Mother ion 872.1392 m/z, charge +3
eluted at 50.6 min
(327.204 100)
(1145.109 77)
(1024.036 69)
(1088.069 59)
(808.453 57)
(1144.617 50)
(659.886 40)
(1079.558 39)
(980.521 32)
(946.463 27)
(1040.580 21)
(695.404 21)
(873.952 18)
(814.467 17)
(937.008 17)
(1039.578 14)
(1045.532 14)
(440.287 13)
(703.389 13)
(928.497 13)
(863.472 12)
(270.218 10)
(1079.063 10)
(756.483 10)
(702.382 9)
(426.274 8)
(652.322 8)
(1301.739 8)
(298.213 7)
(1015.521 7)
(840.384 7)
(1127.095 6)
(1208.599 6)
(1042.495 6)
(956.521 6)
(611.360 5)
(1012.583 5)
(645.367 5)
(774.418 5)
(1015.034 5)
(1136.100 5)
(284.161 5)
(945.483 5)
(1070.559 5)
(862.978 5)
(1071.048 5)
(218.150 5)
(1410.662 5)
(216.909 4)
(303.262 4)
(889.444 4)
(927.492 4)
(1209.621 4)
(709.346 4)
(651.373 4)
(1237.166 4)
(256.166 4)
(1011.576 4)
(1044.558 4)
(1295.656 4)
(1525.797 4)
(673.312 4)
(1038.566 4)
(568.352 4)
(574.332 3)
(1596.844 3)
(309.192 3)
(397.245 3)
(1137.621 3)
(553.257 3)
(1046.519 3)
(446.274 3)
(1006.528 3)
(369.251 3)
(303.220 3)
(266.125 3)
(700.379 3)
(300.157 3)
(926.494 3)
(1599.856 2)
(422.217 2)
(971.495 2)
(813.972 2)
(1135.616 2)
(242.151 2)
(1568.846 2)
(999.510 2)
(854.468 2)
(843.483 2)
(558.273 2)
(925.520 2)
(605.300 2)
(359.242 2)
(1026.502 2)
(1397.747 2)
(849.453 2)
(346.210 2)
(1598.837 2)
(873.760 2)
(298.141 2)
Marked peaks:
756.483 y7
611.360 y11^2
659.886 y12^2 +P
695.404 y13^2 +A
808.453 y15^2 +PE
937.008 y17^2 +QE
980.521 y18^2 +S
1024.036 y19^2 +S
1088.069 y20^2 +Q
1144.617 y21^2 +L
327.204 b3 +AAK(prop)
440.287 b4 +L
568.352 b5 +Q
999.510 b9
1015.034 b19^2
854.468 y8-NH3
1301.739 y12-NH3
651.373 y12-NH3^2
928.497 y17-NH3^2
1015.521 y19-NH3^2
1079.063 y20-H2O^2
1135.616 y21-H2O^2
1136.100 y21-NH3^2
309.192 b3-H2O
1079.558 b10-NH3
1208.599 b11-NH3
242.151 internal-LQ
256.166 internal-AK(prop)
270.218 internal-K(prop)L-CO
298.141 internal-PEA
298.213 internal-K(prop)L
369.251 internal-AK(prop)L
426.274 internal-K(prop)LQ
1145.109 y21^2 M+1
Interpretation: AAK(prop)LQSSQEPEAPPPRDVALLQGR (prob. 40%)
Neutral mass: 2613.396 Da

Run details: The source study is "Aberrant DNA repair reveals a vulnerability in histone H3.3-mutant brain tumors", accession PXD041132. Taxonomy: Homo sapiens. Experimental condition: strain: U2OS; material: cells (histone gel bands from total extract). The proteins underwent trypsin digestion. MS instrument: Q Exactive HF | fragmentation: HCD.